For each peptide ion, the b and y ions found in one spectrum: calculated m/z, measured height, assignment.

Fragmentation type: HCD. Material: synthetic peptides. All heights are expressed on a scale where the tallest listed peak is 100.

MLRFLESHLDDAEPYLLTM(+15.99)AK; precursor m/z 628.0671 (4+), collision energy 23
147.113;3 [y1] 201.120;6 [b3^2] 290.162;2 [y5^2]
346.704;8 [y6^2] 365.185;1 [y3] 466.233;17 [y4]
476.762;33 [y8^2] 519.917;4 [b13^3] 552.268;6 [b14^3]
579.317;37 [y5] 644.317;4 [b16^3] 679.332;7 [b11^2]
692.401;29 [y6] 714.851;21 [b12^2] 779.372;100 [b13^2]
793.407;4 [y20^3] 855.464;7 [y7] 909.430;35 [b15^2]
952.517;6 [y8] 965.972;7 [b16^2]

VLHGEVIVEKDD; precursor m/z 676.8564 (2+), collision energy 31
213.160;13 [b2] 350.219;59 [b3] 377.167;45 [y3]
506.209;32 [y4] 536.283;39 [b5] 570.780;100 [y10^2]
605.278;12 [y5] 610.338;9 [b11^2] 627.322;12 [y11^2]
635.351;59 [b6] 718.362;10 [y6] 748.435;43 [b7]
847.504;20 [b8] 976.546;22 [b9] 1003.494;37 [y9]
1140.553;13 [y10]

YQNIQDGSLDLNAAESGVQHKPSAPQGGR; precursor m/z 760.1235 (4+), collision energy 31
175.119;17 [y1] 292.129;59 [b2] 406.172;42 [b3]
421.230;5 [y12^3] 514.273;22 [y5] 519.256;26 [b4]
559.620;7 [y17^3] 581.807;6 [y11^2] 585.310;6 [y6]
597.635;7 [y18^3] 647.315;14 [b5] 659.852;19 [y13^2]
672.342;7 [y7] 703.368;72 [y14^2] 711.366;11 [y21^3]
759.384;96 [y23^3] 762.342;9 [b6] 767.890;60 [y15^2]
769.395;92 [y8] 803.408;100 [y16^2] 838.927;72 [y17^2]
840.413;19 [y25^3] 874.424;15 [b25^3] 895.948;71 [y18^2]
897.490;23 [y9] 906.395;12 [b8] 952.490;28 [y19^2]
1010.004;26 [y20^2] 1034.549;15 [y10] 1134.506;28 [b10]
1138.573;15 [y23^2] 1196.086;13 [y24^2]

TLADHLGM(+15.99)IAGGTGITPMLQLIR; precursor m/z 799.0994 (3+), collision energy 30
175.119;9 [y1] 215.139;10 [b2] 288.203;3 [y2]
428.205;8 [b8^2] 435.765;29 [y7^2] 484.747;2 [b9^2]
486.289;18 [y8^2] 529.346;7 [y4] 627.811;2 [b13^2]
642.430;10 [y5] 651.346;8 [b6] 656.322;7 [b14^2]
763.388;9 [b16^2] 773.470;7 [y6] 855.403;14 [b8]
870.523;100 [y7] 968.487;12 [b9] 971.571;44 [y8]
1039.524;14 [b10] 1084.655;8 [y9] 1096.546;9 [b11]
1141.676;16 [y10] 1153.567;4 [b12] 1311.636;13 [b14]
1356.767;8 [y13]

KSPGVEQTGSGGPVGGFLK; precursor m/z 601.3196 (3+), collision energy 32
147.113;38 [y1] 157.097;5 [b3^2] 204.136;2 [y3^2]
216.134;32 [b2] 260.197;15 [y2] 261.158;4 [y5^2]
299.663;11 [b6^2] 313.187;6 [b3] 359.218;100 [y7^2]
363.693;7 [b7^2] 370.208;8 [b4] 387.729;18 [y8^2]
407.265;7 [y3] 414.217;14 [b8^2] 416.240;3 [y9^2]
442.727;10 [b9^2] 459.756;7 [y10^2] 464.287;15 [y4]
469.277;35 [b5] 486.243;5 [b10^2] 514.754;4 [b11^2]
521.308;88 [y5] 543.265;8 [b12^2] 591.791;5 [b13^2]
598.320;26 [b6] 602.820;5 [y13^2] 620.377;26 [y6]
717.429;72 [y7] 726.378;30 [b7] 745.386;4 [y16^2]
774.451;35 [y8] 793.912;15 [y17^2] 827.426;12 [b8]
828.423;7 [b18^2] 831.472;66 [y9] 884.447;14 [b9]
918.504;32 [y10] 971.479;6 [b10] 975.526;42 [y11]
1076.573;13 [y12] 1085.522;11 [b12]

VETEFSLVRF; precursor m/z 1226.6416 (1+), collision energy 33
229.118;33 [b2] 322.187;20 [y2] 421.256;16 [y3]
459.209;35 [b4] 534.340;15 [y4] 606.277;18 [b5]
621.372;34 [y5] 693.309;21 [b6] 768.440;95 [y6]
806.393;19 [b7] 897.483;13 [y7] 905.461;8 [b8]
998.531;100 [y8] 1061.563;64 [b9]

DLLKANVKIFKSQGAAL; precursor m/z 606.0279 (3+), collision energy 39
132.102;100 [y1] 203.139;56 [y2] 229.118;99 [b2]
342.202;17 [b3] 470.297;7 [b4] 541.334;33 [b5]
635.898;6 [b11^2] 638.375;6 [y12^2] 655.377;27 [b6]
674.383;12 [y7] 679.414;6 [b12^2] 754.446;24 [b7]
821.452;13 [y8] 882.541;8 [b8] 934.536;10 [y9]
995.625;4 [b9] 1062.631;6 [y10]

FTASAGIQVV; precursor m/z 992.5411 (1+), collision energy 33
118.086;45 [y1] 217.155;8 [y2] 249.123;62 [b2]
320.160;30 [b3] 345.213;29 [y3] 407.193;32 [b4]
478.230;25 [b5] 535.251;100 [b6] 648.335;48 [b7]
776.394;29 [b8] 875.462;11 [b9]

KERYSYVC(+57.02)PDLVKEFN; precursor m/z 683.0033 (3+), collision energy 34
133.061;59 [y1] 258.145;8 [b2] 280.129;22 [y2]
332.674;6 [b5^2] 409.172;5 [y3] 414.206;43 [b6^2]
463.740;71 [b7^2] 481.253;33 [y8^2] 537.267;93 [y4]
543.755;34 [b8^2] 561.268;13 [y9^2] 577.309;7 [b4]
636.335;41 [y5] 649.795;28 [b10^2] 706.337;12 [b11^2]
749.419;27 [y6] 755.872;7 [b12^2] 827.405;78 [b6]
864.446;22 [y7] 884.440;8 [b14^2] 926.473;100 [b7]
961.499;69 [y8] 1086.504;16 [b8] 1121.530;7 [y9]
1298.583;4 [b10]

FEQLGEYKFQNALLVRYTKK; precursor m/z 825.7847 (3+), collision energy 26
147.113;21 [y1] 275.208;6 [y2] 277.118;31 [b2]
405.177;46 [b3] 518.261;13 [b4] 546.350;4 [y9^2]
575.282;4 [b5] 603.372;4 [y10^2] 692.830;3 [b11^2]
695.420;7 [y5] 704.325;7 [b6] 740.935;8 [y12^2]
794.488;8 [y6] 804.983;8 [y13^2] 886.515;25 [y14^2]
907.572;14 [y7] 951.036;16 [y15^2] 979.547;100 [y16^2]
1020.656;9 [y8] 1036.089;58 [y17^2] 1100.118;36 [y18^2]
1164.639;4 [y19^2] 1165.121;32 [b19^2]

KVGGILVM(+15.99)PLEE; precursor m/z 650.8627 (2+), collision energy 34
148.060;30 [y1] 228.171;3 [b2] 277.103;19 [y2]
284.694;1 [b6^2] 285.192;2 [b3] 334.229;13 [b7^2]
342.214;2 [b4] 390.187;6 [y3] 407.746;80 [b8^2]
455.298;19 [b5] 456.273;12 [b9^2] 487.240;63 [y4]
512.815;2 [b10^2] 568.382;22 [b6] 577.336;1 [b11^2]
634.275;10 [y5] 667.450;56 [b7] 733.344;1 [y6]
814.486;100 [b8] 911.538;2 [b9] 1024.622;14 [b10]
1153.665;3 [b11]

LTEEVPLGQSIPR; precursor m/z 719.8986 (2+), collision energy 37
175.119;2 [y1] 215.139;9 [b2] 272.172;10 [y2]
344.182;4 [b3] 385.256;1 [y3] 434.256;4 [y8^2]
472.288;2 [y4] 473.224;8 [b4] 483.790;1 [y9^2]
572.293;1 [b5] 600.346;1 [y5] 657.368;9 [y6]
770.452;5 [y7] 867.505;100 [y8] 966.573;10 [y9]
1095.616;5 [y10] 1224.658;5 [y11] 1325.706;1 [y12]